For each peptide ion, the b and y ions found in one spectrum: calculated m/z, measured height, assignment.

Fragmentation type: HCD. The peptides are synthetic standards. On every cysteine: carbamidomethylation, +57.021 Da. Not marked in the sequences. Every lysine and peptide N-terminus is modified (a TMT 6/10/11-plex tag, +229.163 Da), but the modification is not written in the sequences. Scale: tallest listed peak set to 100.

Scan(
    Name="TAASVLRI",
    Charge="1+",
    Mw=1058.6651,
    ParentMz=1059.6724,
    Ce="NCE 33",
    peaks=[
    (659.393, 100, "b5"),
    (560.324, 86, "b4"),
    (772.477, 84, "b6"),
    (928.578, 74, "b7"),
    (473.292, 57, "b3"),
    (402.255, 35, "b2"),
    (331.218, 21, "b1"),
    (658.425, 13, "y6"),
    (288.203, 12, "y2"),
    (587.388, 12, "y5"),
    (729.462, 11, "y7"),
    (500.355, 10, "y4"),
    (401.287, 9, "y3")
]
)

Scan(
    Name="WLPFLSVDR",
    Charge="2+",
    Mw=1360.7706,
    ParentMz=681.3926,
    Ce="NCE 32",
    peaks=[
    (175.119, 100, "y1"),
    (529.334, 81, "b2"),
    (416.250, 70, "b1"),
    (833.452, 65, "y7"),
    (946.536, 26, "y8"),
    (1187.666, 24, "b8"),
    (773.455, 16, "b4"),
    (886.539, 10, "b5"),
    (973.571, 8, "b6"),
    (476.246, 5, "y4"),
    (290.146, 3, "y2"),
    (589.330, 3, "y5"),
    (736.399, 3, "y6"),
    (1072.639, 3, "b7"),
    (389.214, 2, "y3"),
    (626.386, 1, "b3")
]
)

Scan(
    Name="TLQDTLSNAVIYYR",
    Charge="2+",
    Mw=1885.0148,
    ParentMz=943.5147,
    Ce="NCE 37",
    peaks=[
    (331.218, 100, "b1"),
    (175.119, 92, "y1"),
    (687.387, 83, "b4"),
    (1199.642, 81, "y10"),
    (444.302, 53, "b2"),
    (1173.631, 45, "b9"),
    (901.519, 44, "b6"),
    (788.435, 42, "b5"),
    (985.510, 34, "y8"),
    (1555.812, 33, "y13"),
    (1442.727, 31, "y12"),
    (572.361, 30, "b3"),
    (1314.669, 30, "y11"),
    (1272.700, 28, "b10"),
    (1098.594, 23, "y9"),
    (501.246, 22, "y3"),
    (1102.594, 19, "b8"),
    (614.330, 17, "y4"),
    (988.551, 17, "b7"),
    (898.478, 16, "y7"),
    (338.182, 12, "y2"),
    (713.398, 11, "y5"),
    (1385.784, 11, "b11"),
    (784.435, 9, "y6")
]
)

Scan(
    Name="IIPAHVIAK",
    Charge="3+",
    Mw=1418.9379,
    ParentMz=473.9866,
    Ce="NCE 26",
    peaks=[
    (381.247, 100, "b5 2+"),
    (560.397, 63, "y3"),
    (430.781, 45, "b6 2+"),
    (624.428, 41, "b4"),
    (447.313, 35, "y2"),
    (659.465, 24, "y4"),
    (376.276, 10, "y1"),
    (487.323, 10, "b7 2+"),
    (398.766, 6, "y5 2+"),
    (761.487, 6, "b5"),
    (456.338, 4, "b2"),
    (522.842, 4, "b8 2+"),
    (343.254, 1, "b1"),
    (482.811, 1, "y7 2+")
]
)